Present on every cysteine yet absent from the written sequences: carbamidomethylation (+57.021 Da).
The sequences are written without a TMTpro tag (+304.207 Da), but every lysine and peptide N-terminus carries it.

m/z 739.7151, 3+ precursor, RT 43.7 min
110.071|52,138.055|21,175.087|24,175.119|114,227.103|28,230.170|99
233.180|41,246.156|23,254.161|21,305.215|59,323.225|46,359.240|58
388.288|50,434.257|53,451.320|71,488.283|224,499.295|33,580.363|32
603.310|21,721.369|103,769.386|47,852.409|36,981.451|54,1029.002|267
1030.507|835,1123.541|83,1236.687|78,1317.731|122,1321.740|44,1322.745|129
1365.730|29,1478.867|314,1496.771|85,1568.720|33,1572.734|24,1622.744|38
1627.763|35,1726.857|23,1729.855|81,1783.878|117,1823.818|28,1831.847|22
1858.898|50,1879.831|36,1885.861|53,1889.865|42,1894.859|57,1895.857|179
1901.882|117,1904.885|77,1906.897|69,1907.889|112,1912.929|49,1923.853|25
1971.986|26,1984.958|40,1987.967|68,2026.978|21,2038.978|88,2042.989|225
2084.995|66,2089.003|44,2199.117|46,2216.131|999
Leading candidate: EGTEMENSKDELAR (confident)
PTMs: only the fixed ones
Formula: C79[13C]14H155N21[15N]4O34S
Monoisotopic mass: 2216.1240 Da
Share of listed intensity explained: 20%
Bond coverage: 10 of 13
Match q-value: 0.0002
Protein's organism: Rattus norvegicus
Precursor neutral mass: 2216.123 Da
Order taken from the database: T3-E4, N7-K9
Ions assigned: {"175.12": "y1", "246.16": "y2", "305.22": "cleaved tag", "359.24": "y3", "434.26": "b1", "488.28": "y4", "603.31": "y5", "721.37": "b4", "852.41": "b5", "981.45": "b6", "1236.69": "y8", "1365.73": "y9", "1496.77": "y10", "1726.86": "y12", "1729.86": "b10", "1783.88": "y13", "1858.90": "b11", "1971.99": "b12"}

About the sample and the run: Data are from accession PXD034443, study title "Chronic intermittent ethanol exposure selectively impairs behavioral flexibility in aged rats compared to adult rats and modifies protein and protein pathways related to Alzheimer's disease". Organism: Rattus norvegicus. Sample conditions: material: hippocampus; time: young adult (8 weeks old at start); tmt mix: ethanol gavage and water gavage rats; fraction: 10. Digested with trypsin. Instrument of acquisition: Q Exactive HF.